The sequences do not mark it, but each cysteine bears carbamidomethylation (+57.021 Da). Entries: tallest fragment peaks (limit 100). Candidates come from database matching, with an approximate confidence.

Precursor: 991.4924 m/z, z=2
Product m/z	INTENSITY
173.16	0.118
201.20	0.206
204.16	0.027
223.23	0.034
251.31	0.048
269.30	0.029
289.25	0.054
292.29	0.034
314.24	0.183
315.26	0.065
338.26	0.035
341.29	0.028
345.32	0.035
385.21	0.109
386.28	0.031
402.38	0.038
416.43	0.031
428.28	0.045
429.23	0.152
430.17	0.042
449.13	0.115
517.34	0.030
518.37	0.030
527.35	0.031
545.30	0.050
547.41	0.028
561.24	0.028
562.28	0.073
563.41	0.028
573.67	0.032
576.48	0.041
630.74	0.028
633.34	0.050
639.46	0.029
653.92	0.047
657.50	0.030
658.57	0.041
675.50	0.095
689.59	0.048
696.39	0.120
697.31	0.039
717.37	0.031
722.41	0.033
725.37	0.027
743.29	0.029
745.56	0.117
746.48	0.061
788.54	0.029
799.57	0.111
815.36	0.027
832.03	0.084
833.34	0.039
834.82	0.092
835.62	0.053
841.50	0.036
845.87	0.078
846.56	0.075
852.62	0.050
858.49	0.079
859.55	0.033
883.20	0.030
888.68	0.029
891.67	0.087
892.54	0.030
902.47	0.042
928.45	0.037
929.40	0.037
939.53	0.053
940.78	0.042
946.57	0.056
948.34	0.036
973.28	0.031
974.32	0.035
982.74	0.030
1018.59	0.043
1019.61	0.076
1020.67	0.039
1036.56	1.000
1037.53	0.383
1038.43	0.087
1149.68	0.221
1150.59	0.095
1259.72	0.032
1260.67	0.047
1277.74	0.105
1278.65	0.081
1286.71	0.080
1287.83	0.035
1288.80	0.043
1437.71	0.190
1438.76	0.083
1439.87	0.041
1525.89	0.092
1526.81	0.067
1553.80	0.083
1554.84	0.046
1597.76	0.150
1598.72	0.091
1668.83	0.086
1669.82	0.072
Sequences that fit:
#1 SLLACCQLPSRPGIHLC	99%
PTMs: only the fixed ones | Calculated mass: 1980.9696 Da | Precursor error: +0.3 ppm | Cleavages seen: 12 of 16 | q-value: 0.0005 | Protein match: Aspartate dehydrogenase domain-containing protein (ASPDH, A6ND91) | Position in protein: 267-283 | Protein's organism: Homo sapiens | Termini: one end was not made by the enzyme | Order not shown by the fragments: S1-L2, P12-I14, L16-C17
Identified fragments: 292.29 -> y2 | 429.23 -> y3 | 696.39 -> y6 | 852.62 -> y7 | 939.53 -> y8 | 1036.56 -> y9 | 1149.68 -> y10 | 1277.74 -> y11 | 639.46 -> y11(2+) | 1437.71 -> y12 | 1597.76 -> y13 | 799.57 -> y13(2+) | 1668.83 -> y14 | 834.82 -> y14(2+) | 891.67 -> y15(2+) | 201.20 -> b2 | 314.24 -> b3 | 385.21 -> b4 | 545.30 -> b5 | 833.34 -> b7 | 946.57 -> b8 | 1286.71 -> b11 | 1553.80 -> b14 | 1018.59 -> y9-H2O | 1019.61 -> y9-NH3 | 1259.72 -> y11-H2O | 1260.67 -> y11-NH3 | 527.35 -> b5-H2O | 815.36 -> b7-H2O | 928.45 -> b8-H2O | 173.16 -> a2 | 517.34 -> a5 | 1525.89 -> a14 | 386.28 -> b4 iso1 | 430.17 -> y3 iso1 | 697.31 -> y6 iso1 | 1020.67 -> y9-NH3 iso1 | 1037.53 -> y9 iso1 | 1150.59 -> y10 iso1 | 1278.65 -> y11 iso1 | 1287.83 -> b11 iso1 | 1438.76 -> y12 iso1 | 1554.84 -> b14 iso1 | 1598.72 -> y13 iso1 | 1669.82 -> y14 iso1

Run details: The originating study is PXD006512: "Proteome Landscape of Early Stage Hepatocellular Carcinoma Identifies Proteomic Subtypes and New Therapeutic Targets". Species sampled: Homo sapiens. Protease for the digest: trypsin. Instrument used: Orbitrap Fusion. Fragmentation used: HCD. Fragment tolerance: 0.5 m/z.